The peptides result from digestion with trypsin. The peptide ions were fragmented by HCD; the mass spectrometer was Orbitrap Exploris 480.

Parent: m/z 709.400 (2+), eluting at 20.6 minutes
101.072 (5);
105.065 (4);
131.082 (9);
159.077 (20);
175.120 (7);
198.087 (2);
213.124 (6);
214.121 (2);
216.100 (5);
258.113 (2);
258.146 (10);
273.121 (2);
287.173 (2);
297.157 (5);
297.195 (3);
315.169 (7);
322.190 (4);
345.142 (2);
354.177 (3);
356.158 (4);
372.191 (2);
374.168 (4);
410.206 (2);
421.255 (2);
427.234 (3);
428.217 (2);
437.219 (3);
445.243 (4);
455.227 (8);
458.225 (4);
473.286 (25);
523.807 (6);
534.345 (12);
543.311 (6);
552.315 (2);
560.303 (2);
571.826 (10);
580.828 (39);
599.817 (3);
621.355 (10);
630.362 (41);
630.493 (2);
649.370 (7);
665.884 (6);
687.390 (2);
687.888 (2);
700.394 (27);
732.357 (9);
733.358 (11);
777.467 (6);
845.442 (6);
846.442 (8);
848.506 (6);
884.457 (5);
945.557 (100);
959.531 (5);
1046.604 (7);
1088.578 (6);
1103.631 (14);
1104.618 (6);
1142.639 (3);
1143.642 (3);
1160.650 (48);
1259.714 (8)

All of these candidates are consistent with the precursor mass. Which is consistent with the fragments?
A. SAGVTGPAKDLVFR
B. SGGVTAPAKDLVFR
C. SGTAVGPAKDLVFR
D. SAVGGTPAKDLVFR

Best fit: D
For the b and y ions, the match counts are 18 for A, 11 for B, 11 for C and 23 for D.

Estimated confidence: 0.99
Annotated peaks:
mz,ion
175.120,y1
322.190,y2
421.255,y3
534.345,y4
649.370,y5
777.467,y6
848.506,y7
945.557,y8
473.286,y8++
1046.604,y9
523.807,y9++
1103.631,y10
552.315,y10++
1160.650,y11
580.828,y11++
1259.714,y12
630.362,y12++
665.884,y13++
159.077,b2
258.146,b3
315.169,b4
372.191,b5
884.457,b10
543.311,y10-H2O++
1142.639,y11-H2O
571.826,y11-H2O++
621.355,y12-H2O++
297.157,b4-H2O
354.177,b5-H2O
455.227,b6-H2O
131.082,a2
287.173,a4
700.394,precursor-H2O++
198.087,int GGT-H2O
214.121,int VGG
216.100,int GGT
297.195,int PAK
1143.642,y11-H2O isotope